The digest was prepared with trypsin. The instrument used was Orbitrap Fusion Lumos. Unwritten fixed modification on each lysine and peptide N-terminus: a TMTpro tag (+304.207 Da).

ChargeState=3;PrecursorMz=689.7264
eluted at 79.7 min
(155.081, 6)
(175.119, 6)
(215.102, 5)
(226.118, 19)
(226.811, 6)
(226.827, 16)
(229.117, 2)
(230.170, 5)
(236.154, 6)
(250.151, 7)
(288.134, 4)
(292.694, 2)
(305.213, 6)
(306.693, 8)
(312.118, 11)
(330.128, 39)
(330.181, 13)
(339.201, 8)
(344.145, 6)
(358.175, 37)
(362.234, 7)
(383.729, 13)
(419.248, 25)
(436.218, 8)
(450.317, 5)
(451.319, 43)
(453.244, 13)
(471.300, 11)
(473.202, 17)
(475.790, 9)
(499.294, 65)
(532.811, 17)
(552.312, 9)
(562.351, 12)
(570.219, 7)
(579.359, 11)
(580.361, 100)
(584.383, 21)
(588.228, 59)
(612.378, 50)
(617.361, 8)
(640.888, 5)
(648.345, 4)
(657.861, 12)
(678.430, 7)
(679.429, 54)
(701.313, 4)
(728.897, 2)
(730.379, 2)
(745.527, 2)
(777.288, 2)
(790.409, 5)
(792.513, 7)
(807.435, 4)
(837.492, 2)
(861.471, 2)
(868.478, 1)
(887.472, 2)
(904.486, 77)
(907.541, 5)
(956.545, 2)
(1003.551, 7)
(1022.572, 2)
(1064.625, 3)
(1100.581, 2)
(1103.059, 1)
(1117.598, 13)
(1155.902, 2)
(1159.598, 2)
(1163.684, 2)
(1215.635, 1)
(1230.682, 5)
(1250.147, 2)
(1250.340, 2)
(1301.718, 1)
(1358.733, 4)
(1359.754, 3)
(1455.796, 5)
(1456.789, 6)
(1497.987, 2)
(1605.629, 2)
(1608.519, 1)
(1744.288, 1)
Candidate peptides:
  GHIPGALNVPW[+3.9949]TELVR - 0.90
Mods: oxidation to kynurenine on W11
Elemental formula: C88[13C]7H152N24[15N]2O25
Calculated monoisotopic mass: 2066.1597 Da
Matched intensity: 44%
Cleavages seen: 12 of 15
Order not shown by the fragments: T12-V15
Fragment assignments: 175.119 is y1, 226.118 is int. PGA, 250.151 is b2²⁺, 305.213 is tag ion, 306.693 is b3²⁺, 339.201 is int. IPGA, 362.234 is b1, 383.729 is b5²⁺, 419.248 is b6²⁺, 453.244 is int. PGALN, 471.300 is a2, 475.790 is b7²⁺, 499.294 is b2, 532.811 is b8²⁺, 552.312 is int. PGALNV, 584.383 is a3, 612.378 is b3, 617.361 is y5, 730.379 is int. PW[+3.9949]TELV, 790.409 is y6-NH3, 807.435 is y6, 837.492 is b6, 904.486 is y7, 1003.551 is y8, 1064.625 is b8, 1100.581 is y9-NH3, 1117.598 is y9, 1163.684 is b9, 1230.682 is y10, 1301.718 is y11, 1358.733 is y12, 1455.796 is y13, 1456.789 is y13 iso1